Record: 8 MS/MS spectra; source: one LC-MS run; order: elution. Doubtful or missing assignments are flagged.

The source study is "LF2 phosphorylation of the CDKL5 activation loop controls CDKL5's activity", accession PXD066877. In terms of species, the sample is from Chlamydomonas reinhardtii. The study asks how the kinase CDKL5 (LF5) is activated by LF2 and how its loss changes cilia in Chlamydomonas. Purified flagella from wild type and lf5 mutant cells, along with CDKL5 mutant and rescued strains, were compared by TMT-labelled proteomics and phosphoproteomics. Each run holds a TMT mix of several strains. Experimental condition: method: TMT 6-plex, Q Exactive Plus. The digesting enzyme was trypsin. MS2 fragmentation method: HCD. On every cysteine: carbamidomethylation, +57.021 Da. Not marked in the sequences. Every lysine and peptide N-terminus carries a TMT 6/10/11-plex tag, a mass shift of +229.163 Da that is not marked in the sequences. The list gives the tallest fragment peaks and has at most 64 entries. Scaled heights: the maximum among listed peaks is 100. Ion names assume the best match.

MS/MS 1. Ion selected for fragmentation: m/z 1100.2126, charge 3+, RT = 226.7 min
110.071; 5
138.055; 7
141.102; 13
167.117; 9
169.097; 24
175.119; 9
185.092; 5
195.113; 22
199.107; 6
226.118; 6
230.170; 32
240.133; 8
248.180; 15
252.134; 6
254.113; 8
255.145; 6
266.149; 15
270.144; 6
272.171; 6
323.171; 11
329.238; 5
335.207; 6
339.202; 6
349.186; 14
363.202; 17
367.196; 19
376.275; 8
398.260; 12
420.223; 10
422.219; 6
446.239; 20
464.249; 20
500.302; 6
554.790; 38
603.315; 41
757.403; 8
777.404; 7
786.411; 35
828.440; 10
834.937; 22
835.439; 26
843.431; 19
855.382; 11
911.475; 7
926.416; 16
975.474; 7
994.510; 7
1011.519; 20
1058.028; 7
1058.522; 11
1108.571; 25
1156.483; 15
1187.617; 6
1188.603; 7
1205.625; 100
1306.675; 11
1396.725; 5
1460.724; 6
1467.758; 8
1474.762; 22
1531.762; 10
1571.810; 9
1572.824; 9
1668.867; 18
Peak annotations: [(175.119, "y1 +R"), (272.171, "y2 +P"), (843.431, "y9"), (422.219, "y9(2+)"), (1011.519, "y11 +PA"), (1108.571, "y12 +P"), (554.790, "y12(2+)"), (1205.625, "y13 +P"), (603.315, "y13(2+)"), (1306.675, "y14 +T"), (1474.762, "y16 +PA"), (1571.810, "y17 +P"), (786.411, "y17(2+)"), (1668.867, "y18 +P"), (834.937, "y18(2+)"), (329.238, "b1 +V"), (855.382, "b7"), (926.416, "b8 +A"), (255.145, "y2-NH3"), (1187.617, "y13-H2O"), (1188.603, "y13-NH3"), (777.404, "y17-H2O(2+)"), (398.260, "b2-H3PO4"), (757.403, "b7-H3PO4"), (828.440, "b8-H3PO4"), (975.474, "b9-H3PO4"), (1156.483, "b10-H2O"), (1460.724, "b14-H3PO4"), (1531.762, "b15-H3PO4"), (141.102, "int(AP-CO)"), (167.117, "int(PP-CO)"), (169.097, "int(AP)"), (185.092, "int(PS)"), (195.113, "int(PP)"), (199.107, "int(TP)"), (240.133, "int(APA)"), (252.134, "int(PAT-H2O)"), (266.149, "int(APP)"), (270.144, "int(PAT)"), (363.202, "int(APPP)"), (367.196, "int(PPAT)"), (464.249, "int(PPPAT)"), (230.170, "intact tag"), (835.439, "y18(2+)+i"), (1572.824, "y17+i")]
Leading candidate: VS(+79.97)GSSGAAM(+15.99)TPSSLAPPPATPPPAPAASSASPR with an M+1 precursor - 0.70; or VSGSS(+79.97)GAAM(+15.99)TPSSLAPPPATPPPAPAASSASPR with an M+1 precursor - 0.15; or VSGS(+79.97)SGAAM(+15.99)TPSSLAPPPATPPPAPAASSASPR with an M+1 precursor - 0.15
The peaks do not settle the modification site.
Protein match: Uncharacterized protein (CHLRE_17g727550v5, A0A2K3CQR7)

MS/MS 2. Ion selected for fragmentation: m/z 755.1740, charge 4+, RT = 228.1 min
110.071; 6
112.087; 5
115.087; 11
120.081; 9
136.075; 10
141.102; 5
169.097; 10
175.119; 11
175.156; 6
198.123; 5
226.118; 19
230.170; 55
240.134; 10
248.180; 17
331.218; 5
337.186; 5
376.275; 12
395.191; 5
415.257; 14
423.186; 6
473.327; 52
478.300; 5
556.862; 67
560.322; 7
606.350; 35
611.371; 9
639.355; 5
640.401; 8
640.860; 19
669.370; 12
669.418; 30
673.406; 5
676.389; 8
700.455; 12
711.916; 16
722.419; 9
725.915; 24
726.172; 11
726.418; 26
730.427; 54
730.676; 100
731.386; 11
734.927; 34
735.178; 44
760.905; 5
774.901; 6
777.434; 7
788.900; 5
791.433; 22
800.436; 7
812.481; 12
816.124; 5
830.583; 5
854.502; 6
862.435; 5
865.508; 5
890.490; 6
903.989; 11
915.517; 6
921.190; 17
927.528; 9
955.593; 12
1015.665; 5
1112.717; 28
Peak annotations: [(376.275, "y1 +K"), (473.327, "y2 +P"), (830.583, "y3 +K"), (1015.665, "y5 +GQ"), (1112.717, "y6 +P"), (556.862, "y6(2+)"), (669.418, "y8(2+) +PQ"), (331.218, "b1 +T"), (560.322, "b3 +QT"), (673.406, "b4 +L"), (415.257, "b5(2+) +R"), (606.350, "b9(2+)"), (774.901, "b12(2+) +S(+79.97)GL"), (726.418, "y9-NH3(2+)"), (854.502, "y12-H3PO4(2+)"), (812.481, "b5-NH3"), (640.860, "b10-H3PO4(2+)"), (669.370, "b11-H3PO4(2+)"), (725.915, "b12-H3PO4(2+)"), (791.433, "b13-H3PO4(2+)"), (903.989, "b15-H3PO4(2+)"), (730.427, "precursor-H3PO4(4+)"), (198.123, "int(PQ-CO)"), (226.118, "int(PQ)"), (640.401, "int(PGQK)"), (865.508, "int(PQPGQK)"), (112.087, "Imm-R-NH3"), (230.170, "intact tag"), (730.676, "precursor-H3PO4(4+)+i")]
Leading candidate: TQTLRPLGDS(+79.97)GLMPQPGQKPK with an M+1 precursor - 0.99
Protein match: Uncharacterized protein (CHLRE_11g469000v5, A8JC52)

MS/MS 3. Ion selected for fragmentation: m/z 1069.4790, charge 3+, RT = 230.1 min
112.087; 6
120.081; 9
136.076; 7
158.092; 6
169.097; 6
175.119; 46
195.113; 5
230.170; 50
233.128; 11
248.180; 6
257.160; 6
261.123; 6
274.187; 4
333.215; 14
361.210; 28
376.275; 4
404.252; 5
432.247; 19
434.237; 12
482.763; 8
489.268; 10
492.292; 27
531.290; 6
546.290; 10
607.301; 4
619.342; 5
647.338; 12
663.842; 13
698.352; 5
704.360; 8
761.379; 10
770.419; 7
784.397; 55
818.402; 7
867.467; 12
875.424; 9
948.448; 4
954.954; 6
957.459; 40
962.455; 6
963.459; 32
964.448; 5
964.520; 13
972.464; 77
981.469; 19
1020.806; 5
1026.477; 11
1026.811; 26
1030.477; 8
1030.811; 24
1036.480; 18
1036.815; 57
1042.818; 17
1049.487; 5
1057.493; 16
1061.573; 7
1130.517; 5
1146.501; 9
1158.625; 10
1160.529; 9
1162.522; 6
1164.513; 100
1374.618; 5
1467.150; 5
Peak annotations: [(175.119, "y1 +R"), (274.187, "y2 +V"), (492.292, "y4 +AF"), (784.397, "y6 +YE"), (1057.493, "y9 +GTD"), (607.301, "y10(2+) +R"), (663.842, "y11(2+) +L"), (361.210, "b1 +M"), (432.247, "b2 +A"), (489.268, "b3 +G"), (546.290, "b4 +G"), (647.338, "b5 +T"), (704.360, "b6 +G"), (761.379, "b7 +G"), (818.402, "b8 +G"), (875.424, "b9 +G"), (962.455, "b10 +S"), (1049.487, "b11 +S"), (1164.513, "b12 +D"), (158.092, "y1-NH3"), (257.160, "y2-NH3"), (698.352, "y12-H3PO4(2+)"), (972.464, "y18-H3PO4(2+)"), (1146.501, "b12-H2O"), (1162.522, "b24-H3PO4(2+)"), (1467.150, "b29-H3PO4(2+)"), (333.215, "a1"), (404.252, "a2"), (619.342, "a5"), (1036.480, "precursor-H3PO4(3+)"), (233.128, "int(PY-CO)"), (261.123, "int(PY)"), (112.087, "Imm-R-NH3"), (120.081, "Imm-F"), (136.076, "Imm-Y"), (230.170, "intact tag"), (963.459, "b10+i"), (1036.815, "precursor-H3PO4(3+)+i")]
Leading candidate: MAGGTGGGGSSDPYSGGSS(+79.97)LRGTDYEAFVR with an M+1 precursor - 0.80; or MAGGTGGGGSSDPYS(+79.97)GGSSLRGTDYEAFVR with an M+1 precursor - 0.10; or MAGGTGGGGSSDPYSGGS(+79.97)SLRGTDYEAFVR with an M+1 precursor - 0.10
The peaks do not settle the modification site.
Protein match: Uncharacterized protein (CHLRE_01g012800v5, A8HPD5)

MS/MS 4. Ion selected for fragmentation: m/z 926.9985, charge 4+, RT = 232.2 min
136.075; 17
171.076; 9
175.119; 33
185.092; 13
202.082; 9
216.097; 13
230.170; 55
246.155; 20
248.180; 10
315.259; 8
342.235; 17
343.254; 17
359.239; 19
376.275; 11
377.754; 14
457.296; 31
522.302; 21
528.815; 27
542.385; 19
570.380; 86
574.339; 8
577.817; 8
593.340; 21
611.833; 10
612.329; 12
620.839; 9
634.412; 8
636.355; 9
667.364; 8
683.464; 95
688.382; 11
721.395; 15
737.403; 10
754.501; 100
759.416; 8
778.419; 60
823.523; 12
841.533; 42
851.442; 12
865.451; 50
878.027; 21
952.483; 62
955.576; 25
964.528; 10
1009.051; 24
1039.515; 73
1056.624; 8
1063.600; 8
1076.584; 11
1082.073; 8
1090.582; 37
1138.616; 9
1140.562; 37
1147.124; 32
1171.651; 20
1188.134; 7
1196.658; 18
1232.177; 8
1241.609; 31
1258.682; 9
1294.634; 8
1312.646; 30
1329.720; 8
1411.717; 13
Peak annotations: [(175.119, "y1 +R"), (246.155, "y2 +A"), (359.239, "y3 +I"), (522.302, "y4 +Y"), (593.340, "y5 +A"), (721.395, "y6 +Q"), (778.419, "y7 +G"), (865.451, "y8 +S"), (952.483, "y9 +S"), (1039.515, "y10 +S"), (1140.562, "y11 +T"), (1241.609, "y12 +T"), (1312.646, "y13 +A"), (1411.717, "y14 +V"), (343.254, "b1 +I"), (457.296, "b2 +N"), (570.380, "b3 +I"), (683.464, "b4 +L"), (754.501, "b5 +A"), (841.533, "b6 +S"), (955.576, "b7 +N"), (1056.624, "b8 +T"), (1171.651, "b9 +D"), (1258.682, "b10 +S"), (1329.720, "b11 +A"), (1009.051, "b15(2+)"), (1090.582, "b16(2+) +Y"), (1147.124, "b17(2+) +L"), (1196.658, "b18(2+) +V"), (1232.177, "b19(2+) +A"), (1294.634, "y13-H2O"), (823.523, "b6-H2O"), (1082.073, "b16-NH3(2+)"), (1138.616, "b17-NH3(2+)"), (315.259, "a1"), (542.385, "a3"), (202.082, "int(SN)"), (216.097, "int(NT)"), (574.339, "int(TDK)"), (634.412, "int(KYL)"), (636.355, "int(DKY)"), (688.382, "int(NTDK)"), (737.403, "int(TDKY)"), (136.075, "Imm-Y"), (230.170, "intact tag")]
Leading candidate: INILASNTDSANTDKYLVATTSSSGQAYIAR with an M+1 precursor - 0.99

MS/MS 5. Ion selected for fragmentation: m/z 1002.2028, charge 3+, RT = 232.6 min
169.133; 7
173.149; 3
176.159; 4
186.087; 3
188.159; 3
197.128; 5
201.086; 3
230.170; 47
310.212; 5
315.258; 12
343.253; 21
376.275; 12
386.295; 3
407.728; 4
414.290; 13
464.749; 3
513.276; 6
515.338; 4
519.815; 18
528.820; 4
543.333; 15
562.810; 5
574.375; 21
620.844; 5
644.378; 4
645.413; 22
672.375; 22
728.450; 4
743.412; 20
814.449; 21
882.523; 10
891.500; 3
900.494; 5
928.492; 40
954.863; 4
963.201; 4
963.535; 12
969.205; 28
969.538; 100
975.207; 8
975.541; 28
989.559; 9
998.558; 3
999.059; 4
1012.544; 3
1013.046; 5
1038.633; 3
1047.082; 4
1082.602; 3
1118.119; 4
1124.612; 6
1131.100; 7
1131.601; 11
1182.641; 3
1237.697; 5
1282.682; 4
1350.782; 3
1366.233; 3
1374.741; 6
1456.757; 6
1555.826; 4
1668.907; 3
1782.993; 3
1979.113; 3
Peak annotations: [(376.275, "y1 +K"), (574.375, "y3 +PT"), (645.413, "y4 +A"), (343.253, "b1 +L"), (414.290, "b2 +A"), (543.333, "b3 +E"), (672.375, "b4 +E"), (743.412, "b5 +A"), (814.449, "b6 +A"), (928.492, "b7 +N"), (1124.612, "b9 +PV"), (1237.697, "b10 +L"), (1350.782, "b11 +L"), (1012.544, "b17(2+)"), (728.450, "y5-H3PO4"), (882.523, "y7-H3PO4"), (1038.633, "y8-H3PO4"), (519.815, "y8-H3PO4(2+)"), (620.844, "y10-H3PO4(2+)"), (1456.757, "y12-H3PO4"), (1555.826, "y13-H3PO4"), (1668.907, "y14-H3PO4"), (891.500, "y15-H3PO4(2+)"), (989.559, "y17-H3PO4(2+)"), (315.258, "a1"), (386.295, "a2"), (515.338, "a3"), (644.378, "a4"), (900.494, "a7"), (969.205, "precursor-H3PO4(3+)"), (169.133, "int(PV-CO)"), (186.087, "int(AN)"), (197.128, "int(PV)"), (201.086, "int(AE)"), (310.212, "int(PVL)"), (230.170, "intact tag"), (969.538, "precursor-H3PO4(3+)+i"), (1013.046, "b17(2+)+i")]
Leading candidate: LAEEAANPVLLVSESDRPGT(+79.97)APTK with an M+1 precursor - 0.98

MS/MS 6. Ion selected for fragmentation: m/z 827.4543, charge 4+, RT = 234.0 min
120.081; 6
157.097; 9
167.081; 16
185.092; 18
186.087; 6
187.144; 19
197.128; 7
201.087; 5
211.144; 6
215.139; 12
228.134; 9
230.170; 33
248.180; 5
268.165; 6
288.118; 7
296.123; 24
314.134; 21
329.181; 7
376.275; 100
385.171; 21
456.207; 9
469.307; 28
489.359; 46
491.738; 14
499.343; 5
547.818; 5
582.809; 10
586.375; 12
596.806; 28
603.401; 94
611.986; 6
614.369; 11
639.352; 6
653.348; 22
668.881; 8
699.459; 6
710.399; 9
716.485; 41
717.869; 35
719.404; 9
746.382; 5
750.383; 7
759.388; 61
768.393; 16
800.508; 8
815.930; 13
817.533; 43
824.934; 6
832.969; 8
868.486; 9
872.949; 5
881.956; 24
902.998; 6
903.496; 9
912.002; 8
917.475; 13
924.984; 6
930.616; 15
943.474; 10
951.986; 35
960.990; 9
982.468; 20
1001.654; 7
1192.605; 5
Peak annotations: [(376.275, "y1 +K"), (489.359, "y2 +I"), (603.401, "y3 +N"), (716.485, "y4 +L"), (817.533, "y5 +T"), (930.616, "y6 +L"), (1001.654, "y7 +A"), (982.468, "b6"), (491.738, "b6(2+)"), (1192.605, "b8 +PL"), (596.806, "b8(2+)"), (653.348, "b9(2+) +L"), (717.869, "b10(2+) +E"), (768.393, "b11(2+) +T"), (824.934, "b12(2+) +I"), (881.956, "b13(2+) +N"), (917.475, "b14(2+) +A"), (960.990, "b15(2+) +S"), (586.375, "y3-NH3"), (699.459, "y4-NH3"), (800.508, "y5-NH3"), (469.307, "b2-H2O"), (547.818, "b8-H3PO4(2+)"), (668.881, "b10-H3PO4(2+)"), (719.404, "b11-H3PO4(2+)"), (759.388, "b11-H2O(2+)"), (815.930, "b12-H2O(2+)"), (832.969, "b13-H3PO4(2+)"), (872.949, "b13-H2O(2+)"), (868.486, "b14-H3PO4(2+)"), (912.002, "b15-H3PO4(2+)"), (951.986, "b15-H2O(2+)"), (157.097, "int(SP-CO)"), (167.081, "int(SP-H2O)"), (185.092, "int(SP)"), (186.087, "int(NA)"), (187.144, "int(TI-CO)"), (197.128, "int(TI-H2O)"), (201.087, "int(EA)"), (211.144, "int(PL)"), (215.139, "int(TI)"), (228.134, "int(IN)"), (288.118, "int(SEA)"), (296.123, "int(PSE-H2O)"), (314.134, "int(PSE)"), (329.181, "int(TIN)"), (385.171, "int(PSEA)"), (456.207, "int(PSEAA)"), (230.170, "intact tag")]
Leading candidate: RTWT(+79.97)GAPLLETINASPSEAALTLNIK with an M+1 precursor - 0.50; or RT(+79.97)WTGAPLLETINASPSEAALTLNIK with an M+1 precursor - 0.50
The peaks do not settle the modification site.

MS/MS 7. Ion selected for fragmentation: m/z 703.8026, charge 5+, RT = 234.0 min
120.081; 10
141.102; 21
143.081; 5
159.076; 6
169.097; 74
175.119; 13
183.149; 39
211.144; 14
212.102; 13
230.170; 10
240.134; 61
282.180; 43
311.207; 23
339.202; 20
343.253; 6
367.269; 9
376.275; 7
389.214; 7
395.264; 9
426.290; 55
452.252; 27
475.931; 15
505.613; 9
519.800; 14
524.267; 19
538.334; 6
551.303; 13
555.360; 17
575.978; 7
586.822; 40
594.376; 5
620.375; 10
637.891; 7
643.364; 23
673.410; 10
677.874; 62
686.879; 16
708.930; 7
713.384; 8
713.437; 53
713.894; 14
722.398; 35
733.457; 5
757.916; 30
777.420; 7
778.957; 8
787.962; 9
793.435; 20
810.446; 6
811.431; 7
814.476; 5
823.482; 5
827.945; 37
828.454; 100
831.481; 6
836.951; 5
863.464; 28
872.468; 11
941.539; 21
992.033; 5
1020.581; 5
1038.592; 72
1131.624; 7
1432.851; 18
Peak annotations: [(175.119, "y1 +R"), (555.360, "y5"), (828.454, "y8 +DGT"), (941.539, "y9 +L"), (1038.592, "y10 +P"), (519.800, "y10(2+)"), (1432.851, "y14"), (343.253, "b1 +I"), (524.267, "b2 +T(+79.97)"), (777.420, "b4 +PR"), (389.214, "b4(2+)"), (551.303, "b8(2+)"), (586.822, "b9(2+) +A"), (643.364, "b10(2+) +L"), (686.879, "b11(2+) +S"), (722.398, "b12(2+) +A"), (757.916, "b13(2+) +A"), (793.435, "b14(2+) +A"), (836.951, "b15(2+) +S"), (872.468, "b16(2+) +A"), (992.033, "b19(2+) +PAA"), (538.334, "y5-NH3"), (810.446, "y8-H2O"), (811.431, "y8-NH3"), (1020.581, "y10-H2O"), (426.290, "b2-H3PO4"), (594.376, "b10-H3PO4(2+)"), (637.891, "b11-H3PO4(2+)"), (677.874, "b11-H2O(2+)"), (673.410, "b12-H3PO4(2+)"), (708.930, "b13-H3PO4(2+)"), (787.962, "b15-H3PO4(2+)"), (827.945, "b15-H2O(2+)"), (823.482, "b16-H3PO4(2+)"), (863.464, "b16-H2O(2+)"), (141.102, "int(AP-CO)"), (143.081, "int(AA)"), (159.076, "int(SA)"), (169.097, "int(AP)"), (183.149, "int(IP-CO)"), (211.144, "int(IP)"), (240.134, "int(APA)"), (282.180, "int(PAL)"), (339.202, "int(PAAV)"), (395.264, "int(PALI)"), (230.170, "intact tag")]
Leading candidate: IT(+79.97)PRPVGAALSAAASAPAAVPALIPLDGTPALVR with an M+1 precursor - 0.99
Protein match: Uncharacterized protein (CHLRE_01g012800v5, A8HPD5)

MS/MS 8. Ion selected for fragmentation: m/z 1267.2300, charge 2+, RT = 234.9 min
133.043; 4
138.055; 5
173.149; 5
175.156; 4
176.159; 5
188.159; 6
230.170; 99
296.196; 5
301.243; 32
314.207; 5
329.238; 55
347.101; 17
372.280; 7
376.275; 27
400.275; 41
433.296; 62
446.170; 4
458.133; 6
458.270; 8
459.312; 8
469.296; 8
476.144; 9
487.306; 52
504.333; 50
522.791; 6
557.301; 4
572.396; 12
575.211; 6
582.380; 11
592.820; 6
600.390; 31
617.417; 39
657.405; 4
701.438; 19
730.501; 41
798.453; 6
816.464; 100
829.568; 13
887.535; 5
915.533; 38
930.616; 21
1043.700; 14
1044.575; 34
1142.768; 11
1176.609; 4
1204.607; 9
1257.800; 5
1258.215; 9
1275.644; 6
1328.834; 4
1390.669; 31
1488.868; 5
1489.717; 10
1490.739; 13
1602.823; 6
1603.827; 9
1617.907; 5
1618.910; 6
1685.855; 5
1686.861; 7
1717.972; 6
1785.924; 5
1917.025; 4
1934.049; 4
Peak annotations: [(376.275, "y1 +K"), (433.296, "y2 +G"), (504.333, "y3 +A"), (617.417, "y4 +L"), (730.501, "y5 +L"), (829.568, "y6 +V"), (930.616, "y7 +T"), (1043.700, "y8 +L"), (1142.768, "y9 +V"), (1257.800, "y10 +D"), (1328.834, "y11 +A"), (1488.868, "y12 +C"), (1617.907, "y13 +E"), (329.238, "b1 +V"), (400.275, "b2 +A"), (487.306, "b3 +S"), (600.390, "b4 +L"), (701.438, "b5 +T"), (816.464, "b6 +D"), (915.533, "b7 +V"), (1044.575, "b8 +E"), (1204.607, "b9 +C"), (1275.644, "b10 +A"), (1390.669, "b11 +D"), (1602.823, "b13 +VL"), (469.296, "b3-H2O"), (582.380, "b4-H2O"), (798.453, "b6-H2O"), (1685.855, "b14-H2O"), (301.243, "a1"), (372.280, "a2"), (459.312, "a3"), (572.396, "a4"), (887.535, "a7"), (1176.609, "a9"), (1258.215, "precursor-NH3(2+)"), (296.196, "int(VLT-H2O)"), (314.207, "int(VLT)"), (347.101, "int(CAD)"), (446.170, "int(CADV)"), (476.144, "int(ECAD)"), (133.043, "Imm-C(cam)"), (230.170, "intact tag"), (1603.827, "b13+i"), (1618.910, "y13+i"), (1686.861, "b14-H2O+i")]
Leading candidate: VASLTDVECADVLTVLLAGK with an M+1 precursor - 0.99